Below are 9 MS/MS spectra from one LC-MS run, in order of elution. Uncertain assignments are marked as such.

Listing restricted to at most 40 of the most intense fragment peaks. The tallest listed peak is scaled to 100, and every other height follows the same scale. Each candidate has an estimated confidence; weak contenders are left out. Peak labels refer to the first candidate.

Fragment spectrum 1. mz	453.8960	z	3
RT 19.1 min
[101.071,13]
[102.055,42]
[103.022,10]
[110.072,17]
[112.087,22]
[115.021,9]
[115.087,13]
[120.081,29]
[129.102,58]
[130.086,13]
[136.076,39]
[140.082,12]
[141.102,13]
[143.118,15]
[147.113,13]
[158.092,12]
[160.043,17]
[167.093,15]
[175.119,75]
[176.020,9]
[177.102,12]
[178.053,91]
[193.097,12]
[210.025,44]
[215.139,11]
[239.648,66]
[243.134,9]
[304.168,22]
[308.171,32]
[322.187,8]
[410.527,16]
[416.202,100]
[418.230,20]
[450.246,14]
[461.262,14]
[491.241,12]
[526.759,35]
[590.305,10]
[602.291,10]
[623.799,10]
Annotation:
y10^3	416.202
y1	175.119
y3^2	239.648
imm. E	102.055
y9^2	526.759
b2	308.171
imm. F	120.081
imm. R-NH3	112.087
y4^2	304.168
imm. H	110.072
y3-NH3	461.262
b4	450.246
y8^2	491.241
y1-NH3	158.092
y4-NH3	590.305
y10^2	623.799
Top candidate: IH(+57.02)AASSEEFRR 0.50; else (+57.02)-IHAASSEEFRR 0.20

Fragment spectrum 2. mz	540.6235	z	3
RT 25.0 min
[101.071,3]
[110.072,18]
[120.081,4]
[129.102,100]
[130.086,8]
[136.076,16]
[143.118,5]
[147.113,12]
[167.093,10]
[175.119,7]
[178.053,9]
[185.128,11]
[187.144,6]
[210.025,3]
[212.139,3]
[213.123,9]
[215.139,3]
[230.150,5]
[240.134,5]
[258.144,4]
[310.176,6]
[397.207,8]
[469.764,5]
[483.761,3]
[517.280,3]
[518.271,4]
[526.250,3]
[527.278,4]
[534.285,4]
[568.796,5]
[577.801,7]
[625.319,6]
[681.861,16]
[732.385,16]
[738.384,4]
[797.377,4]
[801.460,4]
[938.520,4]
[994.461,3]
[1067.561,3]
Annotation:
a1	129.102
imm. H	110.072
y12^2	732.385
y11^2	681.861
imm. Y	136.076
y1	147.113
y3	397.207
y1-NH3	130.086
int(TI-CO)	187.144
y2	310.176
y10^2	625.319
a2	230.150
b2-H2O	240.134
b2	258.144
y8	994.461
y4	526.250
int(TI)	215.139
Top candidate: (+57.02)-VTIVRPYAHESYK 0.90

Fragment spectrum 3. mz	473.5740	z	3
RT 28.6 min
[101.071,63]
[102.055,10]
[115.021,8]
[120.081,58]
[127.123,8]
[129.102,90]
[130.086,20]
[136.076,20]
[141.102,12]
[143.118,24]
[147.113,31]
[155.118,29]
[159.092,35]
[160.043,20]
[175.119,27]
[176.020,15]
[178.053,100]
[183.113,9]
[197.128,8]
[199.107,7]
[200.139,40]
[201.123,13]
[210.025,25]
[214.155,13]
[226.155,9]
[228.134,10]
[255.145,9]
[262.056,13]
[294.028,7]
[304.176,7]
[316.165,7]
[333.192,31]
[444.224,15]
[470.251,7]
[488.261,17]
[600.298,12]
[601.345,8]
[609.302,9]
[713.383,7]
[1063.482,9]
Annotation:
y1-H2O	129.102
a1	101.071
imm. F	120.081
a2	200.139
imm. W	159.092
y2	333.192
y1	147.113
y1-NH3	130.086
y3-H2O	444.224
b2	228.134
imm. E	102.055
y4	609.302
y8	1063.482
y2-NH3	316.165
Top candidate: (+57.02)-AVKPENNFEWK 0.70

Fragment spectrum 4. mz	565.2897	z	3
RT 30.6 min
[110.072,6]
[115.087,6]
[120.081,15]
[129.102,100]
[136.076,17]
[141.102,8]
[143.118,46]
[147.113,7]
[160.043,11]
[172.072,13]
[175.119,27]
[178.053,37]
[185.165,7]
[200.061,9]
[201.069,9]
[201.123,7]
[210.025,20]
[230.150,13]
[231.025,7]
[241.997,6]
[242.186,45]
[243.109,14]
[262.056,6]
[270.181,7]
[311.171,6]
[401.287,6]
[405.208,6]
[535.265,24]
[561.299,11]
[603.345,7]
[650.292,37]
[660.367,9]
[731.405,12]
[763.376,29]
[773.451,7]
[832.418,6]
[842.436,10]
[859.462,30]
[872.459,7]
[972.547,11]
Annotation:
a1	143.118
y5	650.292
y6	763.376
y1	175.119
y4	535.265
imm. Y	136.076
int(GVI)	270.181
b7	832.418
Top candidate: (+57.02)-LDKPYTGVIDC(+57.02)TVR 0.25; else LDK(+57.02)PYTGVIDC(+57.02)TVR 0.05

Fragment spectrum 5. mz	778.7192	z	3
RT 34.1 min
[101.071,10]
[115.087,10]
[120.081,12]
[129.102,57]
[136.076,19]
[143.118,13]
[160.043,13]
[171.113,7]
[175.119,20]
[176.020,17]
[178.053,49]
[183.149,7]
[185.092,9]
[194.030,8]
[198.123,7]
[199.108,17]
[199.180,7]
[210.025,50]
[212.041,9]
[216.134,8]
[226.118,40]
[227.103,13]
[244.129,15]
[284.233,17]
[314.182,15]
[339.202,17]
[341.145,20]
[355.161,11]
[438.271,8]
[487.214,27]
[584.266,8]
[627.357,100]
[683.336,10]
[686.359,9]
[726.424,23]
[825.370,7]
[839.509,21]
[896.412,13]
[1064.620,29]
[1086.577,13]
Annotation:
y6	627.357
a1	129.102
b2-H2O	226.118
y10	1064.620
b4	487.214
y7	726.424
y8	839.509
int(ENP)	341.145
y1	175.119
int(PQL)	339.202
int(PE-CO)	199.108
b2	244.129
y6^2	314.182
int(PE)	227.103
b3-H2O	355.161
imm. Q	101.071
b6	683.336
b5	584.266
int(PQLV)	438.271
a2	216.134
Top candidate: (+57.02)-VSENPVSC(+57.02)PENPQLVPGALNR 0.40

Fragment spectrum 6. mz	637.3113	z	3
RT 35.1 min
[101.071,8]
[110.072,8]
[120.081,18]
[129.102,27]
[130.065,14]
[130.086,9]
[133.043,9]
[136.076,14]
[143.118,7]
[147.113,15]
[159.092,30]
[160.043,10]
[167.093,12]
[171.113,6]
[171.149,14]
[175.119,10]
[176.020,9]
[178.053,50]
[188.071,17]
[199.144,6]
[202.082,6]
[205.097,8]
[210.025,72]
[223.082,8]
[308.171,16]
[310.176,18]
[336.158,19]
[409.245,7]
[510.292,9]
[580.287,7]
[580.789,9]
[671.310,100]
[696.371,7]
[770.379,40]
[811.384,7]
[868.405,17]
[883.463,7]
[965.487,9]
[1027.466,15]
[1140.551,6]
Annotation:
b5	671.310
b6	770.379
imm. W	159.092
a1	129.102
b5^2	336.158
y2	310.176
y8	1027.466
y1	147.113
imm. Y	136.076
y1-NH3	130.086
y4	510.292
imm. C(cam)	133.043
int(LG-CO)	143.118
y5	696.371
y3	409.245
b7	883.463
int(LG)	171.113
y9	1140.551
Top candidate: (+57.02)-VRENDVLGNC(+57.02)WTVYK 0.60

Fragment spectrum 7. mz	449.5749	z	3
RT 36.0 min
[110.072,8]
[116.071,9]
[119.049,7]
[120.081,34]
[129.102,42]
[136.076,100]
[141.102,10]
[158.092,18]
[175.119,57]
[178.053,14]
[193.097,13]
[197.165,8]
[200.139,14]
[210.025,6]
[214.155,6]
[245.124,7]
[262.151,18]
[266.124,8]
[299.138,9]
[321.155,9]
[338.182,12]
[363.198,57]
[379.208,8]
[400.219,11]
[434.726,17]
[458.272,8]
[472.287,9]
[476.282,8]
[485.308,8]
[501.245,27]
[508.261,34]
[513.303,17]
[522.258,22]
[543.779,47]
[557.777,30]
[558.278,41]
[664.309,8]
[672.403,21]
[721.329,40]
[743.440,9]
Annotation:
imm. Y	136.076
y1	175.119
y5	721.329
y3	501.245
y1-NH3	158.092
b4	513.303
y2	338.182
b3	400.219
y2-NH3	321.155
a4	485.308
y4	664.309
Top candidate: KVD(+57.02)ILGYYYR 0.55; else (+57.02)-KVDILGYYYR 0.15

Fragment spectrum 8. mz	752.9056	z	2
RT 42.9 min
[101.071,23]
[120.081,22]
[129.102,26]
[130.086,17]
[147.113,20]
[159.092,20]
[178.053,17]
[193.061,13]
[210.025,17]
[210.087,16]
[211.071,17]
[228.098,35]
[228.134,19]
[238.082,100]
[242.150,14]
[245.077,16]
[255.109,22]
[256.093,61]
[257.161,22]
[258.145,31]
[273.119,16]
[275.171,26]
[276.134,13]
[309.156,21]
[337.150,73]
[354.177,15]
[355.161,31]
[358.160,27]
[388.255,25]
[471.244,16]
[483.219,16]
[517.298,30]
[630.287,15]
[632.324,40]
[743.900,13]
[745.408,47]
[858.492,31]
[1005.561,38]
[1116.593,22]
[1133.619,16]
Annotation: nothing assigned
Top candidate: unknown

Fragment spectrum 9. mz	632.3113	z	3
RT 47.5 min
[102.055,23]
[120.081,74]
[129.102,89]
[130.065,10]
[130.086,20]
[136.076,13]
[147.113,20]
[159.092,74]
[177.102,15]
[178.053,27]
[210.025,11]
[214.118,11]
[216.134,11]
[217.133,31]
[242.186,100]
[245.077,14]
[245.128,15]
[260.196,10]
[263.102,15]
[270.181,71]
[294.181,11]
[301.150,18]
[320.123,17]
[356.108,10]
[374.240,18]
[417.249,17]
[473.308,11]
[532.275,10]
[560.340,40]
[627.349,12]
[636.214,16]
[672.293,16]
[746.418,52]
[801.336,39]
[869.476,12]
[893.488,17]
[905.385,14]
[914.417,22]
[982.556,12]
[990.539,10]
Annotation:
a2	242.186
a1	129.102
imm. F	120.081
imm. W	159.092
b2	270.181
y6	746.418
y5	560.340
int(PF-CO)	217.133
imm. E	102.055
y1	147.113
y1-NH3	130.086
int(SVN)	301.150
y3	374.240
y7	893.488
b3	417.249
int(PF)	245.128
int(FD)	263.102
int(DE)	245.077
b7	905.385
y4	473.308
int(VN)	214.118
y2	260.196
b4	532.275
y8	990.539
Top candidate: (+57.02)-VLFDEEDPFWSVNIK 0.70

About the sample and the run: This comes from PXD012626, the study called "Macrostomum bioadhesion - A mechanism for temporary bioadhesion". Sample from Macrostomum lignano. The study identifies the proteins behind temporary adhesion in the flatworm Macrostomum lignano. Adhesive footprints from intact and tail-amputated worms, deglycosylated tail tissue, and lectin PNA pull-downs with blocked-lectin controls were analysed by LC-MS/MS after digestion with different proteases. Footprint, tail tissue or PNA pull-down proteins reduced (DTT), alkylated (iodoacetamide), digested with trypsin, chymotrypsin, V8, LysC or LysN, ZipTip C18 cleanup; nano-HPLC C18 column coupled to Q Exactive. Recorded for this sample: strain: DV1; material: adhesive footprints. Proteins were subjected to digestion with trypsin. Instrument: Q Exactive (fragmentation by HCD).